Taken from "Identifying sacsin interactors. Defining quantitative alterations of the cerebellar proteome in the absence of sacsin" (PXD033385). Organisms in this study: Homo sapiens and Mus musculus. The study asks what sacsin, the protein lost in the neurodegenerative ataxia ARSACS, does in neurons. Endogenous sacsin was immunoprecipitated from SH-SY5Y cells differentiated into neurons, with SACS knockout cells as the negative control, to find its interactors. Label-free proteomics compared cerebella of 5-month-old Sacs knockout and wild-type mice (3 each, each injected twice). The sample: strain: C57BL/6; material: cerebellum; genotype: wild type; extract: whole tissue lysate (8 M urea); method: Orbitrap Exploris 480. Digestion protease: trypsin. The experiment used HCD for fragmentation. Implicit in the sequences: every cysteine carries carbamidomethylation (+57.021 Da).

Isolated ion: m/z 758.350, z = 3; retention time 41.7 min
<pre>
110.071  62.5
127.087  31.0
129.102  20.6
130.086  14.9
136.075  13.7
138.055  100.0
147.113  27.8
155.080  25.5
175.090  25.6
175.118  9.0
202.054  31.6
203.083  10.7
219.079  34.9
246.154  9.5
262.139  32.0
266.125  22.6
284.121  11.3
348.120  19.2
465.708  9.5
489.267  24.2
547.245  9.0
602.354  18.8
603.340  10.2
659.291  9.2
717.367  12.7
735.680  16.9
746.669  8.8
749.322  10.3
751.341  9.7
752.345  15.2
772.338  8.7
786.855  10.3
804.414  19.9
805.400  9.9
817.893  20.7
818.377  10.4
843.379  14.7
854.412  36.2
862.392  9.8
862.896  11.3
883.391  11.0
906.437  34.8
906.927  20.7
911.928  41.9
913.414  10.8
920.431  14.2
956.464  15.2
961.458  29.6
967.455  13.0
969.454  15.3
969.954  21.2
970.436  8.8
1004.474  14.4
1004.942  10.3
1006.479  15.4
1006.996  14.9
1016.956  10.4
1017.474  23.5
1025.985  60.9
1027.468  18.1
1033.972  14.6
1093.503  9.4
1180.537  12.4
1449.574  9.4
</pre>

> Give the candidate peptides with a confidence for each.
HQLEMPGHYSHLAAFYEDK
ID confidence: very strong, 99%
Close rivals: none close

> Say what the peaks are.
110.071 [immonium H] | 129.102 [y1-18] | 130.086 [y1-17] | 136.075 [immonium Y] | 147.113 [y1] | 262.139 [y2] | 266.125 [b2] | 465.708 [b8^2+] | 547.245 [b9^2+] | 659.291 [b11^2+] | 751.341 [b13^2+] | 752.345 [p-18^3+] | 772.338 [y6] | 817.893 [y14^2+] | 843.379 [y7] | 883.391 [y15^2+] | 913.414 [b8-17] | 956.464 [y8] | 1004.474 [y17^2+] | 1006.479 [b17^2+] | 1093.503 [b9] | 1180.537 [b10]

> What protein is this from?
DENN domain-containing protein 11 (DENND11, A4D1U4, Homo sapiens), residues 177 to 195; it is shared, with other genes numbering 1.

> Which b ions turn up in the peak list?
b2, b8, b9, b10, b11, b13 and b17.

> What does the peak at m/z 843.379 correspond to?
m/z 843.379 represents y7, namely the last 7 residues (AAFYEDK), charge 1+.